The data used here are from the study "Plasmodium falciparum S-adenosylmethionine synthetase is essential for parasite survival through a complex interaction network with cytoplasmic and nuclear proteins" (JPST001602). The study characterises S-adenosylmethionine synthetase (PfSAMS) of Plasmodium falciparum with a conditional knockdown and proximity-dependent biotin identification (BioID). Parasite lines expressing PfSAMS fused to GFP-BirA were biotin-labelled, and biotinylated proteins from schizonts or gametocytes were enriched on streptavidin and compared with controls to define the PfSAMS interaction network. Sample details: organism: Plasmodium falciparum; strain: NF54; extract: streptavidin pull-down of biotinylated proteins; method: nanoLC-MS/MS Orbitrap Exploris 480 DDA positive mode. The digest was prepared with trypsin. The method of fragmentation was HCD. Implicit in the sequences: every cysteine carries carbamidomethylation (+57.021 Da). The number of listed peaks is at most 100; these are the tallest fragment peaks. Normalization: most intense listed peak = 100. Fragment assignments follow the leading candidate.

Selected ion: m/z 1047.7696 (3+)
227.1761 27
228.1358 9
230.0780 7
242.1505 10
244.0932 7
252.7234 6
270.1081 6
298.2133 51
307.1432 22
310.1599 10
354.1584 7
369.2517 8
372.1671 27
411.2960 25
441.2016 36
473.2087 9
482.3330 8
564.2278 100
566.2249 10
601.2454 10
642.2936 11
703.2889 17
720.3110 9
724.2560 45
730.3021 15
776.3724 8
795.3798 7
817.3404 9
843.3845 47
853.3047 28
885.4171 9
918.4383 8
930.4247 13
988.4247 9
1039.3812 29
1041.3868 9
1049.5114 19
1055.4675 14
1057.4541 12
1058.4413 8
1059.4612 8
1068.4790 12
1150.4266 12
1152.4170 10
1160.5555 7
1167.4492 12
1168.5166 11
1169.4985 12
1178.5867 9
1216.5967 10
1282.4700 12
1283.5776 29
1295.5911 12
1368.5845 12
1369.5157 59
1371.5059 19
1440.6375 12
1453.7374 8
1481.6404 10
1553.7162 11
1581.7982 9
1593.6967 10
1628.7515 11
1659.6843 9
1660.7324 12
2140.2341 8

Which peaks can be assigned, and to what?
{"228.1358": "internal NI", "230.0780": "internal DN", "244.0932": "internal DQ", "307.1432": "y2", "354.1584": "b3-H2O", "372.1671": "b3", "441.2016": "internal PDLD", "564.2278": "y4", "642.2936": "b11++", "724.2560": "y5", "730.3021": "b6", "843.3845": "b7", "853.3047": "y6", "930.4247": "b16++", "1039.3812": "y7", "1055.4675": "b9", "1150.4266": "y8-NH3", "1167.4492": "y8", "1282.4700": "y9", "1283.5776": "b11", "1369.5157": "y10"}

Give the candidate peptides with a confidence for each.
- SFHPTCLPDLDFDNISDQWECPCCK: 99%

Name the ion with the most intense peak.
The peak at m/z 564.2278 comes from y4, that is, the last 4 residues (PCCK), charge 1+.